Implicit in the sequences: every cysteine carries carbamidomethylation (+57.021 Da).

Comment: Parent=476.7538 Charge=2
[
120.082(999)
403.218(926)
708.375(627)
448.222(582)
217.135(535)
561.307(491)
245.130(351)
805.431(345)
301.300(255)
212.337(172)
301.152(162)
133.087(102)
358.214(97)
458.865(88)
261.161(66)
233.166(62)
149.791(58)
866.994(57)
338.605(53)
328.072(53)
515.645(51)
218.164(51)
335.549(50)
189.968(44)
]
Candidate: FPFLFN[Ammonia-loss]GK
ID confidence: 70%
Marked peaks:
[
120.082(999) (imm. F)
403.218(926) (y7++)
708.375(627) (y6)
448.222(582) (y4)
217.135(535) (a2)
561.307(491) (y5)
245.130(351) (b2)
805.431(345) (y7)
301.300(255) (unassigned)
212.337(172) (unassigned)
301.152(162) (y3)
133.087(102) (unassigned)
358.214(97) (int. PFL)
458.865(88) (unassigned)
261.161(66) (int. FL)
233.166(62) (int. FL-CO)
149.791(58) (unassigned)
866.994(57) (unassigned)
338.605(53) (unassigned)
328.072(53) (unassigned)
515.645(51) (unassigned)
218.164(51) (unassigned)
335.549(50) (unassigned)
189.968(44) (unassigned)
]

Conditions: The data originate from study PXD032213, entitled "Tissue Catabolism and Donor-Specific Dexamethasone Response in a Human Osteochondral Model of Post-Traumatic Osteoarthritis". Sample organism: Homo sapiens. Experimental condition: material: explant culture medium; clinical group: normal (Collins grade 0-1); treatment: mechanical injury + TNF-alpha/IL-6/sIL-6R; dose: 60% strain impact; 25 ng/mL TNF-alpha + 50 ng/mL IL-6 + 250 ng/mL sIL-6R; time: pooled medium days 3-21; medium: low-glucose phenol red-free DMEM. The protein sample was treated with trypsin for digestion. Recorded with HCD fragmentation (instrument: Q Exactive HF-X).